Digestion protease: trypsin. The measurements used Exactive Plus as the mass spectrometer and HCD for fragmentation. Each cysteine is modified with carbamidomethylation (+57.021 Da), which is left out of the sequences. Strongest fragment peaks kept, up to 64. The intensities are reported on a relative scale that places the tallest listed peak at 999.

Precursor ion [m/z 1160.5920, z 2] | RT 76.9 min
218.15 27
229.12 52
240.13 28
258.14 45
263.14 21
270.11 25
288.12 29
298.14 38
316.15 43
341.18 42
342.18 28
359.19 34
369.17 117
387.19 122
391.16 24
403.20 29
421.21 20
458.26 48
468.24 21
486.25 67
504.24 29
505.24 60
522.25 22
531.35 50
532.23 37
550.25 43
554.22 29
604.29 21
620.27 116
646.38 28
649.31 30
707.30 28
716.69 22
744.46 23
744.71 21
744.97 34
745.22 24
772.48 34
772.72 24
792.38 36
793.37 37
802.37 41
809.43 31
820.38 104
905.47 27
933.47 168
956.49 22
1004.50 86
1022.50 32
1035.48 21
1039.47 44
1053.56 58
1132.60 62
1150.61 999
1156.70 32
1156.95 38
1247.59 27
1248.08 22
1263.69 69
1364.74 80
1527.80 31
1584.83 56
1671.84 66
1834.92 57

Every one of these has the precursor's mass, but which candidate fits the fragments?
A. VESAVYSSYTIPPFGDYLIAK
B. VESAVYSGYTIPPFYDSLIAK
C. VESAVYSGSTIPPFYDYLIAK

Which one? B, VESAVYSGYTIPPFYDSLIAK.

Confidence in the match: high
Ions assigned: 218.15 (y2), 531.35 (y5), 646.38 (y6), 809.43 (y7), 956.49 (y8), 1053.56 (y9), 1150.61 (y10), 1263.69 (y11), 1364.74 (y12), 1527.80 (y13), 1584.83 (y14), 1671.84 (y15), 1834.92 (y16), 229.12 (b2), 316.15 (b3), 387.19 (b4), 486.25 (b5), 649.31 (b6), 793.37 (b8), 1132.60 (y10-H2O), 298.14 (b3-H2O), 369.17 (b4-H2O), 468.24 (b5-H2O), 1039.47 (b10-H2O), 359.19 (a4), 458.26 (a5), 240.13 (int. SAV-H2O), 258.14 (int. SAV), 263.14 (int. VY), 270.11 (int. ESA-H2O), 288.12 (int. ESA), 342.18 (int. PPF), 421.21 (int. SAVY), 505.24 (int. PPFY), 620.27 (int. PPFYD), 707.30 (int. PPFYDS)